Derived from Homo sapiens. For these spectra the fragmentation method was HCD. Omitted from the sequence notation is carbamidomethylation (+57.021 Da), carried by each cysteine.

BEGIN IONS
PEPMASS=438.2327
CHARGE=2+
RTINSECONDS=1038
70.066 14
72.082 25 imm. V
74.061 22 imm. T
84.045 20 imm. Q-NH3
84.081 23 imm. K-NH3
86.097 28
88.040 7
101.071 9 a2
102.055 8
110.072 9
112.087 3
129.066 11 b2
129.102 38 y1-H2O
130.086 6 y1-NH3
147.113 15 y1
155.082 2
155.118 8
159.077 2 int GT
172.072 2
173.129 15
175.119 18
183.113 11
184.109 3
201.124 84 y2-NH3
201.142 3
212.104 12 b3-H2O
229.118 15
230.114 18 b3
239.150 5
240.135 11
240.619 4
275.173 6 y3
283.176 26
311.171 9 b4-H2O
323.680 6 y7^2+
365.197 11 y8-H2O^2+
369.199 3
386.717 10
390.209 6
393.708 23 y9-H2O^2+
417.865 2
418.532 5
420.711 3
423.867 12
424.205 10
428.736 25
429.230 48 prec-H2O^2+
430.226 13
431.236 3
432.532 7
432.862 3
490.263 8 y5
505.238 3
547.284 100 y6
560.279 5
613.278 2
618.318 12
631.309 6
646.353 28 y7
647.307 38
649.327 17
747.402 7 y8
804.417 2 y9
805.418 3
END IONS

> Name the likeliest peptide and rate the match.
AGTVGSQGAK
Conf.: 99%

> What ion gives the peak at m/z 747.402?
The identity of the m/z 747.402 peak is y8: the last 8 residues (TVGSQGAK), charge 1+.